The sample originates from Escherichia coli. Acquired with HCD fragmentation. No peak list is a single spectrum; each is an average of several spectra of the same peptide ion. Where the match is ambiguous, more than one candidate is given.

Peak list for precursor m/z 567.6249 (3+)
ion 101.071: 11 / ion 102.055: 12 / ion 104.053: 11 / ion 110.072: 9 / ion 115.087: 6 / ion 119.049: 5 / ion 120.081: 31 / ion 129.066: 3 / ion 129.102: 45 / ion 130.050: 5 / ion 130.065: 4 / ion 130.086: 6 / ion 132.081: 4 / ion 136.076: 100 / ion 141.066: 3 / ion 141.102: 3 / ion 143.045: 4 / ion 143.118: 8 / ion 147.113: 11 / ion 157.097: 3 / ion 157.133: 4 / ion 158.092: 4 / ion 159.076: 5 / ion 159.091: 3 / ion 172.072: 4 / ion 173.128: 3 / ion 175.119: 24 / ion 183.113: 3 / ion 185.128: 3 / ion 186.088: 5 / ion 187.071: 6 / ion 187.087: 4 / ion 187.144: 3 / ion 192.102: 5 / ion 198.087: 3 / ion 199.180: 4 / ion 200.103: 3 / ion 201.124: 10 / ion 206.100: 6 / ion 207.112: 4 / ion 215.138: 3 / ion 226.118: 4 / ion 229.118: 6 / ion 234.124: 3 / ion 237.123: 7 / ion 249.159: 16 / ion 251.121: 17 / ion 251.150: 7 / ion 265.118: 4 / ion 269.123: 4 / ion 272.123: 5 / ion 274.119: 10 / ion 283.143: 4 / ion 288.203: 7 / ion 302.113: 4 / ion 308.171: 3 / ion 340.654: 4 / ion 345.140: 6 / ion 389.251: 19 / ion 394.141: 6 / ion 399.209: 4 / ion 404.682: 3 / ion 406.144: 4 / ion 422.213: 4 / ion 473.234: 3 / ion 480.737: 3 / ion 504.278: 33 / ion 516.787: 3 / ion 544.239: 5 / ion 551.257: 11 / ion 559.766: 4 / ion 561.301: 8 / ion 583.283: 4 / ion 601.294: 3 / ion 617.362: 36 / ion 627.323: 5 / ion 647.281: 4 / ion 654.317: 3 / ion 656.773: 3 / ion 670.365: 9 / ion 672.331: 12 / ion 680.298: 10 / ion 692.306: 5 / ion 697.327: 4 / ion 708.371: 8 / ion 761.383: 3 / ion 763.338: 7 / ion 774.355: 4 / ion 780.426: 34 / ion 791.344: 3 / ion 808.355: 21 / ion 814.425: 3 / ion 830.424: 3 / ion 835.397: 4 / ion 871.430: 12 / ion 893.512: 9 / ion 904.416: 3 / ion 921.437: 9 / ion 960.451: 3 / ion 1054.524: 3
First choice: LHGNEEQLYIDTLR (99%)
Monoisotopic mass: 1699.8529 Da; Backbone bonds with an ion: 12 of 13; Residues whose order the peaks leave open: L1-H2
Explained peaks: 101.07 = Imm-Q; 102.06 = Imm-E; 110.07 = Imm-H; 136.08 = Imm-Y; 158.09 = y1-NH3; 172.07 = int GN; 175.12 = y1; 187.14 = int TL-CO; 201.12 = int ID-CO; 215.14 = int TL; 229.12 = int ID; 251.15 = b2; 288.20 = y2; 308.17 = b3; 340.65 = b6^2; 389.25 = y3; 404.68 = b7^2; 422.21 = b4; 504.28 = y4; 551.26 = b5; 617.36 = y5; 680.30 = b6; 780.43 = y6; 808.36 = b7; 893.51 = y7; 904.42 = b8-NH3; 921.44 = b8